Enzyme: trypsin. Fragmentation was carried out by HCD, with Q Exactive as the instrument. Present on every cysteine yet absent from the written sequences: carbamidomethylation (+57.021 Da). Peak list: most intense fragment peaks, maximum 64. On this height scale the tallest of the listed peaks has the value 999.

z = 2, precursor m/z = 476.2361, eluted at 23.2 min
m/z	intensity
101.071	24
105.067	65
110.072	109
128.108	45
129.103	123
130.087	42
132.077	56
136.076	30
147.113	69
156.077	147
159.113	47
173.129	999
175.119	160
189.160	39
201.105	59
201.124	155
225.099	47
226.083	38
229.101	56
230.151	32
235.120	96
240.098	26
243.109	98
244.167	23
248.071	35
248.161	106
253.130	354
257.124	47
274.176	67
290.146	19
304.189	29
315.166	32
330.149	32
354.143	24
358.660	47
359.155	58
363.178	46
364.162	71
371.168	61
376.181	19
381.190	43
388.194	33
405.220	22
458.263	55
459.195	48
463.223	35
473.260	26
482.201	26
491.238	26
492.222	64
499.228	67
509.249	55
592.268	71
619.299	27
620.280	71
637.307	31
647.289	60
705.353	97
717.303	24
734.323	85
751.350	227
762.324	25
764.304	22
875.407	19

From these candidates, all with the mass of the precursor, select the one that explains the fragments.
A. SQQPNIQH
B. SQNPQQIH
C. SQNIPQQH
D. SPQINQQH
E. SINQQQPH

Answer: E
Matching the b and y ions to the spectrum gives 1 for A, 1 for B, 2 for C, 1 for D and 9 for E.

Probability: 99%
Matched peaks: 101.07 is immonium Q, 110.07 is immonium H, 156.08 is y1, 173.13 is a2, 201.12 is b2, 235.12 is y2-H2O, 243.11 is int. NQ, 253.13 is y2, 257.12 is int. QQ, 315.17 is b3, 363.18 is y3-H2O, 364.16 is y3-NH3, 371.17 is int. NQQ, 376.18 is y6^2, 381.19 is y3, 491.24 is y4-H2O, 492.22 is y4-NH3, 499.23 is int. NQQQ, 509.25 is y4, 620.28 is y5-NH3, 637.31 is y5, 734.32 is y6-NH3, 751.35 is y6